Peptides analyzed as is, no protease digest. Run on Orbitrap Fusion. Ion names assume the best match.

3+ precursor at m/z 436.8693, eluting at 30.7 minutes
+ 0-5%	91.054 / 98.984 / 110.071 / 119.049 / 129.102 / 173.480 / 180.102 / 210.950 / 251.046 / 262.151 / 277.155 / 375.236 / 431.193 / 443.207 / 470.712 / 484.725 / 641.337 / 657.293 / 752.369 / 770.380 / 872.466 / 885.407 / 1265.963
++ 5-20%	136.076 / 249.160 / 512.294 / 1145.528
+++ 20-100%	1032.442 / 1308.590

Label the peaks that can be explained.
375.236 [y3 +SRL] | 512.294 [y4 +H] | 641.337 [y5 +E] | 770.380 [y6 +E] | 885.407 [y7 +D] | 443.207 [y7^2] | 1032.442 [y8 +M[Oxidation]] | 1145.528 [y9 +I] | 277.155 [b2 +YI] | 752.369 [y6-H2O] | 249.160 [a2] | 431.193 [precursor-NH3^3] | 1308.590 [precursor] | 110.071 [imm. H] | 136.076 [imm. Y]

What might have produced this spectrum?
YIM[Oxidation]DEEHSRL
Confidence: 99%
Next best: n/a

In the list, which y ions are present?
y3, y4, y5, y6, y7, y8 and y9.